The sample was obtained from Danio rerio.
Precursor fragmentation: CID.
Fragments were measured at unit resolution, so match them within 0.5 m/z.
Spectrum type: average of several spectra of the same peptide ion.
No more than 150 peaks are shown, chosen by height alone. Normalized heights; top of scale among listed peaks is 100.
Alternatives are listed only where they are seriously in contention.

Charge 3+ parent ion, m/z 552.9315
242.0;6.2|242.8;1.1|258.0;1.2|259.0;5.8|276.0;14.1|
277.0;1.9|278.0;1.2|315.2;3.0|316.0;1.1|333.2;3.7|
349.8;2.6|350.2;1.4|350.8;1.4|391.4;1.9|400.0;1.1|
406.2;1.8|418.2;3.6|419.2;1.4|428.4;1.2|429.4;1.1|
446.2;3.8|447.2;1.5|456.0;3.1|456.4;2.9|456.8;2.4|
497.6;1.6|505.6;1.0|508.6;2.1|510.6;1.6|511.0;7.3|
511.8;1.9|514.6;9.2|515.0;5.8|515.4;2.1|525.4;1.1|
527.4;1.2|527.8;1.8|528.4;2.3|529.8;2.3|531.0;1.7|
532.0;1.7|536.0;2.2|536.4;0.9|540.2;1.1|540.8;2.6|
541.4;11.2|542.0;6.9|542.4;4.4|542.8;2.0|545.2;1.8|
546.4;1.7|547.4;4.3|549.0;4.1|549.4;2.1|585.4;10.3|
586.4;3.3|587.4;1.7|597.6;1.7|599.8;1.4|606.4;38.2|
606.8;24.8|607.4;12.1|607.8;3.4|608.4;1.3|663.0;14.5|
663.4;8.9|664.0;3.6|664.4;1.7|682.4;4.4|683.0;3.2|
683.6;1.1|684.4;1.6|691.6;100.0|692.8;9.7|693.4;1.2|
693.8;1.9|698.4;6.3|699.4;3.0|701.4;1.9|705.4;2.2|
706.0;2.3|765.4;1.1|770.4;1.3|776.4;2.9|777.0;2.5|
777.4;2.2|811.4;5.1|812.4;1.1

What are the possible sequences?
- DC(+57.02)GIDWVILGHSER	0.99

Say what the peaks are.
  585.4 y5
  698.4 y6 +L
  811.4 y7 +I
  549.0 y9++ +WV
  606.4 y10++ +D
  663.0 y11++ +I
  691.6 y12++ +G
  514.6 y13+++ +C(+57.02)
  276.0 b2 +DC(+57.02)
  333.2 b3 +G
  446.2 b4 +I
  447.2 b4 13C
  586.4 y5 13C
  699.4 y6 13C
  812.4 y7 13C